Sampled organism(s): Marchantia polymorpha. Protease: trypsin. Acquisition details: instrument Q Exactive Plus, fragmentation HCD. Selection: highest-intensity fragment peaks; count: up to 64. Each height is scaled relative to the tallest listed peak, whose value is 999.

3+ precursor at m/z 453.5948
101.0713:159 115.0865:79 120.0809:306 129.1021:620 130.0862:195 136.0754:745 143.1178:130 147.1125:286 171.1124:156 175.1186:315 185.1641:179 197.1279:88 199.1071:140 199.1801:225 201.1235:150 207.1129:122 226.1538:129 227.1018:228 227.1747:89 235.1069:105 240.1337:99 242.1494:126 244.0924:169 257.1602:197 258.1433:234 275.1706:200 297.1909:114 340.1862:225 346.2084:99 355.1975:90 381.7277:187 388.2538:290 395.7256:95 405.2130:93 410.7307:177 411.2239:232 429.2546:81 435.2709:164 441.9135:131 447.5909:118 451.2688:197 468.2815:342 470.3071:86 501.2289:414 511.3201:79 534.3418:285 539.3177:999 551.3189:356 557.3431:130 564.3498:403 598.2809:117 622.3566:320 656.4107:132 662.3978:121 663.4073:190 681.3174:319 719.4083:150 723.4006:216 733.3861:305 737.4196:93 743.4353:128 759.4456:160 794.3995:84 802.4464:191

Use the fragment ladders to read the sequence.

The precursor at m/z 453.5948 with charge 3+ has a neutral mass of 1357.763 Da.

y series | from C-terminus | start H2O + H+ (19.018):
y1 147.1125: +128.0947 = K
y2 275.1706: +128.0581 = Q
y3 388.2538: +113.0832 = L/I
y4 551.3189: +163.0651 = Y
y5 622.3566: +71.0377 = A
y6 723.4006: +101.0440 = T
Last y ion to whole peptide (MH+): 635.37 = a gap (residues unknown)

b ladder, starting at 1.007 for a proton, read from the N-terminus:
b2 226.1538: +225.1465 = maybe K + P; order not shown
b3 355.1975: +129.0437 = E
b4 468.2815: +113.0840 = L/I
b5 539.3177: +71.0362 = A
b7 737.4196: +198.1019 = maybe P + T; order not shown

Between the cleavages of b 539.3177 and y 723.4006, by the precursor mass: 97.06 = P

These singly charged ions give only part of the sequence: <225.1465>ELAPTAYLQK. Leu and Ile weigh the same, so both are written L.

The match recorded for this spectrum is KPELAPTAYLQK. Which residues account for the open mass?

225.1465: KP, 225.148 by calculation
Peptide mass: 1357.761 Da (calculated).

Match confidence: confident, 99%
Fragment matches: 147.1125 y1; 275.1706 y2; 388.2538 y3; 551.3189 y4; 622.3566 y5; 723.4006 y6; 410.7307 y7 2+; 226.1538 b2; 355.1975 b3; 468.2815 b4; 539.3177 b5; 737.4196 b7; 129.1021 y1-H2O; 130.0862 y1-NH3; 257.1602 y2-H2O; 258.1433 y2-NH3; 802.4464 y7-H2O; 719.4083 b7-H2O; 395.7256 b8-H2O 2+; 511.3201 a5; 447.5909 prec-H2O 3+; 340.1862 int(PEL); 405.2130 int(YLQ); 411.2239 int(PELA); 101.0713 Q immonium; 136.0754 Y immonium